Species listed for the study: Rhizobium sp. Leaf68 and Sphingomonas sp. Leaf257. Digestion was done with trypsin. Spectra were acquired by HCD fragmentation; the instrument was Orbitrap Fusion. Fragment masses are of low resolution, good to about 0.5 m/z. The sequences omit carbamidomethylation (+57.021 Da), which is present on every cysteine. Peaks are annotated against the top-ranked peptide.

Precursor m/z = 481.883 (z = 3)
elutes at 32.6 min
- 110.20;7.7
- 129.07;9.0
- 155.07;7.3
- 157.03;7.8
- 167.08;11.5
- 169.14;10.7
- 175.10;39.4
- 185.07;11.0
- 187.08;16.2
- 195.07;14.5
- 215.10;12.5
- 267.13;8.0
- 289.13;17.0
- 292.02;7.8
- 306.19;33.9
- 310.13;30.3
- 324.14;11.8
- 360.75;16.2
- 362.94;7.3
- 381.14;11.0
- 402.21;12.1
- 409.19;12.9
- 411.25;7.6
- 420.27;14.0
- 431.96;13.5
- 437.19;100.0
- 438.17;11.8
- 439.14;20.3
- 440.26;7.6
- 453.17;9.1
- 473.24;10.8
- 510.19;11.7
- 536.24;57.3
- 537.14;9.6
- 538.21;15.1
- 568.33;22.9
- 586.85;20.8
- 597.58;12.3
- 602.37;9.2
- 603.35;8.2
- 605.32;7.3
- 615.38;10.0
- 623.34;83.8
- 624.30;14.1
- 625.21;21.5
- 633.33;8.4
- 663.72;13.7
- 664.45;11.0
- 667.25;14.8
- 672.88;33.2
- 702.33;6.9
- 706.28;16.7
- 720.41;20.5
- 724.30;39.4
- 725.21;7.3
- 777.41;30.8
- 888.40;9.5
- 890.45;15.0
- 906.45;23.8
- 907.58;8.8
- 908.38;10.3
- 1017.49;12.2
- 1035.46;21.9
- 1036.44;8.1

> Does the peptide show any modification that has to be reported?
No modifications to list.

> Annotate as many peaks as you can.
175.10 is y1 +R, 306.19 is y2 +M, 437.19 is y3 +M, 536.24 is y4 +V, 623.34 is y5 +S, 720.41 is y6 +P, 360.75 is y6²⁺, 777.41 is y7 +G, 906.45 is y8 +E, 1035.46 is y9 +E, 586.85 is y10²⁺ +H, 615.38 is y11²⁺ +G, 672.88 is y12²⁺ +D, 215.10 is b2 +VD, 409.19 is b4 +GH, 538.21 is b5 +E, 667.25 is b6 +E, 724.30 is b7 +G, 362.94 is b7²⁺, 411.25 is b8²⁺ +P, 908.38 is b9 +S, 157.03 is y1-H2O, 289.13 is y2-NH3, 605.32 is y5-H2O, 702.33 is y6-H2O, 888.40 is y8-H2O, 1017.49 is y9-H2O, 706.28 is b7-H2O, 402.21 is b8-H2O²⁺, 187.08 is a2, 110.20 is imm. H, 438.17 is y3 M+1, 537.14 is y4 M+1, 624.30 is y5 M+1, 725.21 is b7 M+1, 907.58 is y8 M+1, 1036.44 is y9 M+1

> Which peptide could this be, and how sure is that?
VDGHEEGPSVMMR (prob. 99%)

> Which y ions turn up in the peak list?
y1, y2, y3, y4, y5, y6, y7, y8, y9, y10, y11 and y12.

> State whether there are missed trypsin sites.
It has none.

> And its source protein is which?
Small ribosomal subunit protein bS6 (rpsF, A0A147IQX6, Sphingomonas sanguinis), residues 93 to 105.